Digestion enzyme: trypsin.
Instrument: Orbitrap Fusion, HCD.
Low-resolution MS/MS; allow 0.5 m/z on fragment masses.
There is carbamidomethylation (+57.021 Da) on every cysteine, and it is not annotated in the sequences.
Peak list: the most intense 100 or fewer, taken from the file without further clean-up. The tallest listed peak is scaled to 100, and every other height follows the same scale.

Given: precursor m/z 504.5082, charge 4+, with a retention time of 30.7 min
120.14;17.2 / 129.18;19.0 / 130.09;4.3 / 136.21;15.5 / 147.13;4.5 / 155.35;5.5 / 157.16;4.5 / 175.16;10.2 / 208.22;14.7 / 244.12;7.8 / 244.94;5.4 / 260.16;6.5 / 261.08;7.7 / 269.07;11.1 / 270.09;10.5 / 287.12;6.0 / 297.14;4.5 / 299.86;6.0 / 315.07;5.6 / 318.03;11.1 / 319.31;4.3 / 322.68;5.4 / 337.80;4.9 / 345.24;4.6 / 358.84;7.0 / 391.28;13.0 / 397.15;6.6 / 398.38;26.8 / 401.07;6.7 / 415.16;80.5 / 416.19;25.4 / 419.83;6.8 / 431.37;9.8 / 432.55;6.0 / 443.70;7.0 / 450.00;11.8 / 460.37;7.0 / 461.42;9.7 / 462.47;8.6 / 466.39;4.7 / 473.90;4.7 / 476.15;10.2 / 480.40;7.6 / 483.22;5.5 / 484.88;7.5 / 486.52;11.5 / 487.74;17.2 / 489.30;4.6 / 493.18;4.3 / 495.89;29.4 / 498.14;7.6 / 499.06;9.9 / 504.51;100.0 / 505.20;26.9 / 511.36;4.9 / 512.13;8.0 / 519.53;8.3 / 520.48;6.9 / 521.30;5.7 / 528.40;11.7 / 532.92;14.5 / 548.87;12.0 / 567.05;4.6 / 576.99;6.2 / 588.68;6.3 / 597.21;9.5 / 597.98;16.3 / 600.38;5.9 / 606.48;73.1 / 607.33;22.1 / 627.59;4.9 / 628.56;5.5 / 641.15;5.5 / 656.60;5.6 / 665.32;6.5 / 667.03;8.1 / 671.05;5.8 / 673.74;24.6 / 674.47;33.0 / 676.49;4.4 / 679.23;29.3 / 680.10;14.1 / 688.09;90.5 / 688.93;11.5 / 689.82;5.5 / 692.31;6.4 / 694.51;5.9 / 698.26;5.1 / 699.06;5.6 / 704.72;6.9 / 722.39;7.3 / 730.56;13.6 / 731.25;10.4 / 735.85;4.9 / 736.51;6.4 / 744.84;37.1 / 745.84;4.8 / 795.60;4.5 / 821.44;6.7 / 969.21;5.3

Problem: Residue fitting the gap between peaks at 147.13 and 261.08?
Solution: The gap comes to 113.95. The residue that fits is asparagine (N), residue mass 114.04.

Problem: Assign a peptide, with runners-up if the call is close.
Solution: FSRQPGTGHQDYILPGNK
Match probability: 99%

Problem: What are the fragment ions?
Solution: b12 2+ at 688.09 | y4 at 415.16 | b11 2+ at 606.48 | b13 2+ at 744.84 | y4 isotope at 416.19 | y1-H2O at 129.18 | Imm-F at 120.14 | Imm-Y at 136.21 | y4 2+ at 208.22 | b3 at 391.28 | b10 2+ at 548.87 | y5 at 528.40 | y3 at 318.03 | y2-NH3 at 244.12 | y2 at 261.08 | b9 2+ at 484.88 | y1 at 147.13